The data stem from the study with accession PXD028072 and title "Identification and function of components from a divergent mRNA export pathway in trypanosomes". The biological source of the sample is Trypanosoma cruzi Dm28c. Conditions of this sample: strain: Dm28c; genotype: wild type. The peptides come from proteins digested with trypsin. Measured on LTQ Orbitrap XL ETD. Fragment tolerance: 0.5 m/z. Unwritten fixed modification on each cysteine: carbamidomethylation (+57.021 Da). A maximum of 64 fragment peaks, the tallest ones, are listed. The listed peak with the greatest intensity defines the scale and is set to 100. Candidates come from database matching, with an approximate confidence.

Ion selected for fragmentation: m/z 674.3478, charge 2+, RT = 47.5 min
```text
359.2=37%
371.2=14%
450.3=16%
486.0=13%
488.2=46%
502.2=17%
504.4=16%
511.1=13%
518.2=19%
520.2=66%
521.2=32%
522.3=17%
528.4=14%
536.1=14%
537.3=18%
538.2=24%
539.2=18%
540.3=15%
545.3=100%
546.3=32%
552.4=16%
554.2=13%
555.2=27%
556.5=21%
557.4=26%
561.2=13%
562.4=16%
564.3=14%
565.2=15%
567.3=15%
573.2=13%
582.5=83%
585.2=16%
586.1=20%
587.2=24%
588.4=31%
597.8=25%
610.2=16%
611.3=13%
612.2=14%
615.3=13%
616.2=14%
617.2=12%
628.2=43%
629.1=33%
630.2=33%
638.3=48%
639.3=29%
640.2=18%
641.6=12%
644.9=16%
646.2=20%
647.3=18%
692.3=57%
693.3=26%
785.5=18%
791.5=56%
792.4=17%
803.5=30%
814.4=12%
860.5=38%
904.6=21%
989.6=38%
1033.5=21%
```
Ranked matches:
1) ATAAEIVFGEPSR - high, 99%
Calculated mass: 1346.6830 Da
Share of listed intensity explained: 37%
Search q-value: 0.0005
Protein match: Nucleoporin (TCDM_06816, V5DBS9)
Observed mass: 1346.681 Da
Stretches of unproven order: A1-T2, P11-R13
Fragment assignments:
| m/z | ion |
|---|---|
| 359.2 | y3+ |
| 488.2 | y4+ |
| 545.3 | y5+ |
| 546.3 | y5+ iso1 |
| 557.4 | b6+ |
| 588.4 | y11++ |
| 692.3 | y6+ |
| 693.3 | y6+ iso1 |
| 785.5 | b8-H2O+ |
| 791.5 | y7+ |
| 792.4 | y7+ iso1 |
| 803.5 | b8+ |
| 860.5 | b9+ |
| 904.6 | y8+ |
| 989.6 | b10+ |
| 1033.5 | y9+ |